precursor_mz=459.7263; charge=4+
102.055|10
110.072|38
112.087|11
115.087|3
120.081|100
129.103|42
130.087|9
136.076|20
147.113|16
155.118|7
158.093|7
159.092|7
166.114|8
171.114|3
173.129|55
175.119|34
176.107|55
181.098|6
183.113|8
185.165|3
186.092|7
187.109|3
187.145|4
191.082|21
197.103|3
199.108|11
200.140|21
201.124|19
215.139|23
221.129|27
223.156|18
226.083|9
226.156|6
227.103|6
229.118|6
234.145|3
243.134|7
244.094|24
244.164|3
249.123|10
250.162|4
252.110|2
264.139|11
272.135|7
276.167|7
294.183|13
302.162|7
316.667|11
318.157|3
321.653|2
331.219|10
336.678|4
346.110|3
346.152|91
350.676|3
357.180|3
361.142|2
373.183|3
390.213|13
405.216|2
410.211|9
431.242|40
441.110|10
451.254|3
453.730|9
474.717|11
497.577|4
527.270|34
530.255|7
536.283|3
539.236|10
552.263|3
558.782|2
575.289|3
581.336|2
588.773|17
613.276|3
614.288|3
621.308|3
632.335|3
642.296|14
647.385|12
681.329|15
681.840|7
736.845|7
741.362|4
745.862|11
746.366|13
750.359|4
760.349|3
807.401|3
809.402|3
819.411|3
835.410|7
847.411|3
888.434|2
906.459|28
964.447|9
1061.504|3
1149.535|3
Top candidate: FTPEGRPYFVDHNTR
Reliability: firm, 99%
Formula: C83H118N24O24; Precursor neutral mass: 1834.876 Da
Peak identities:
175.119: y1
276.167: y2
390.213: y3
527.270: y4
264.139: y4(2+)
642.296: y5
321.653: y5(2+)
741.362: y6
888.434: y7
745.862: y12(2+)
497.577: y12(3+)
249.123: b2
158.093: y1-NH3
373.183: y3-NH3
221.129: a2
410.211: internal YFV
102.055: immonium E
110.072: immonium H
112.087: immonium R-NH3
120.081: immonium F
136.076: immonium Y
746.366: y12(2+)+i

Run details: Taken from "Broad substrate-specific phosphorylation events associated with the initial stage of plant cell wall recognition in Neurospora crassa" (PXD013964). Material from Neurospora crassa was analysed. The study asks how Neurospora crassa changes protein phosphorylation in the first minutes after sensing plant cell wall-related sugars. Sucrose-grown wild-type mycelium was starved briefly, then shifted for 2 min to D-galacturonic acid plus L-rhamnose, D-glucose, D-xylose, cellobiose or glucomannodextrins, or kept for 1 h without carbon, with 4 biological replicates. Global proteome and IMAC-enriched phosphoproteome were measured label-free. Experimental condition: strain: FGSC 2489; genotype: wild type; medium: Vogel's salts, pre-grown on 2% sucrose; treatment: D-xylose; dose: 2 mM; time: 2 minute. Digested with trypsin. Recorded on Q Exactive.